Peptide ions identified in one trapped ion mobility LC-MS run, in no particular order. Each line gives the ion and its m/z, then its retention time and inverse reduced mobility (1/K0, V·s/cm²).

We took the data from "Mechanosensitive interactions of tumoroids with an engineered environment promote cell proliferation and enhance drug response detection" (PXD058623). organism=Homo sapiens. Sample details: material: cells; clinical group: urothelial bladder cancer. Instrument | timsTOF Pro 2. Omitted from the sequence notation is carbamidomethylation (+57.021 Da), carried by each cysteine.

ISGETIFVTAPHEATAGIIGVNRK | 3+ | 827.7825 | 30.7 min | 1.081
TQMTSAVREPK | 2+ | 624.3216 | 8.8 min | 0.895
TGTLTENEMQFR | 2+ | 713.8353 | 22.0 min | 0.963
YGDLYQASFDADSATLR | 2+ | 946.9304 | 31.3 min | 1.107
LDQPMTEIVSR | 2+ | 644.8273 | 24.3 min | 0.927
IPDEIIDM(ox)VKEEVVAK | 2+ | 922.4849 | 33.5 min | 1.184
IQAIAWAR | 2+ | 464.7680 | 25.0 min | 0.796
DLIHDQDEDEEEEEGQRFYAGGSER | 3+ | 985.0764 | 22.2 min | 0.979
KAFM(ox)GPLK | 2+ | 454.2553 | 10.9 min | 0.796
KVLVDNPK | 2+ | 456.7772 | 7.5 min | 0.783
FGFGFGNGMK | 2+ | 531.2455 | 31.9 min | 0.818
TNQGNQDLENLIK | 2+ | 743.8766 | 27.0 min | 0.980
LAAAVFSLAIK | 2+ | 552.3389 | 36.3 min | 0.847
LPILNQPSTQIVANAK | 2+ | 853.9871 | 30.0 min | 1.101
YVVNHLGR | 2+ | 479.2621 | 11.1 min | 0.810
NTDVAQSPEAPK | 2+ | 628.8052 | 9.2 min | 0.908
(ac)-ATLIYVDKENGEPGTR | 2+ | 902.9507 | 29.0 min | 1.098
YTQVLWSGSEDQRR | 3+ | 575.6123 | 19.4 min | 0.810
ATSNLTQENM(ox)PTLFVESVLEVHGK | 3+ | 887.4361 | 38.3 min | 1.054
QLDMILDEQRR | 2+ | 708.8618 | 23.2 min | 0.979
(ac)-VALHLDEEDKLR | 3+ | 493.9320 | 18.3 min | 0.787
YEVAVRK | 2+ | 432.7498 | 8.4 min | 0.763
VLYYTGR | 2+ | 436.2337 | 15.8 min | 0.778
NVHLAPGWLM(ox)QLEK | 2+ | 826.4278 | 33.1 min | 1.052
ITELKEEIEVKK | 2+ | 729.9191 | 14.5 min | 0.983
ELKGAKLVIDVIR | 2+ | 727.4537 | 30.5 min | 1.041
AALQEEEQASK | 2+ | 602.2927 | 8.5 min | 0.867
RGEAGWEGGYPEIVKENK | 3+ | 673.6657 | 20.6 min | 0.930
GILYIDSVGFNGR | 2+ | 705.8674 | 34.6 min | 0.969
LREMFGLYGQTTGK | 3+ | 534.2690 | 25.8 min | 0.818
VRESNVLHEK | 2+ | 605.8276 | 6.8 min | 0.884
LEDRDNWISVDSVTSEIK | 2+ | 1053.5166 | 32.5 min | 1.165
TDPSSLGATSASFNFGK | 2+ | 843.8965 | 29.1 min | 1.038
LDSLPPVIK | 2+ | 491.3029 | 27.5 min | 0.794
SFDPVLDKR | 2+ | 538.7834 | 16.8 min | 0.834
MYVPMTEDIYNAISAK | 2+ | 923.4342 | 38.6 min | 1.122
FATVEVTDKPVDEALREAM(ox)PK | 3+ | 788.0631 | 28.3 min | 1.015
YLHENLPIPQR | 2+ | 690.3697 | 21.4 min | 0.973
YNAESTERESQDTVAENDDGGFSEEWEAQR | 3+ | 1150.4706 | 24.2 min | 1.032
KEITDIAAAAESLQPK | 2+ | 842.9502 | 27.0 min | 1.083
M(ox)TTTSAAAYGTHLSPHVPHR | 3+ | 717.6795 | 13.8 min | 0.952
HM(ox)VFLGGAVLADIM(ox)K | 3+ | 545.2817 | 33.3 min | 0.850
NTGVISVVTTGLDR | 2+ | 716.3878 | 32.0 min | 0.963
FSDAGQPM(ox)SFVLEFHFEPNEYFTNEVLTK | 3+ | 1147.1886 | 41.9 min | 1.103
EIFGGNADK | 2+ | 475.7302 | 13.5 min | 0.769
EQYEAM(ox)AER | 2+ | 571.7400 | 7.7 min | 0.842
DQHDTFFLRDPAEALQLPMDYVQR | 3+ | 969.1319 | 40.5 min | 0.999
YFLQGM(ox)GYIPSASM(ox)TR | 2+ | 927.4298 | 29.7 min | 1.085
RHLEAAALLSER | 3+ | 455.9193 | 18.5 min | 0.766
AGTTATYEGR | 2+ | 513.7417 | 7.2 min | 0.824
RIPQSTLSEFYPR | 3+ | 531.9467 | 27.2 min | 0.809
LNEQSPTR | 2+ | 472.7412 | 6.5 min | 0.772
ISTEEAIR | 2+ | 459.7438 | 12.0 min | 0.783
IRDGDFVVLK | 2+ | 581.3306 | 22.8 min | 0.889
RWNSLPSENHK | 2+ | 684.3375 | 10.3 min | 0.924
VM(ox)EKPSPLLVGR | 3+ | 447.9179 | 16.9 min | 0.789
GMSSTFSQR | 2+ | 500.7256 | 11.8 min | 0.798
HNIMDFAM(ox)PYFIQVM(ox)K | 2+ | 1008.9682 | 37.6 min | 1.138
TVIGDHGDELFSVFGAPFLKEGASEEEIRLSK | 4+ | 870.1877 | 39.7 min | 1.069
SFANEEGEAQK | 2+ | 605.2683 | 9.0 min | 0.859
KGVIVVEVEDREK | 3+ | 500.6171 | 15.1 min | 0.796
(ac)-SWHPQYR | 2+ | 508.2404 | 17.3 min | 0.831
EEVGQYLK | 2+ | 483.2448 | 16.8 min | 0.799
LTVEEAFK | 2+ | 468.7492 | 23.4 min | 0.812
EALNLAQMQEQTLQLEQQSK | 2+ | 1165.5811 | 34.6 min | 1.236
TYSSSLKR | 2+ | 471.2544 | 6.7 min | 0.793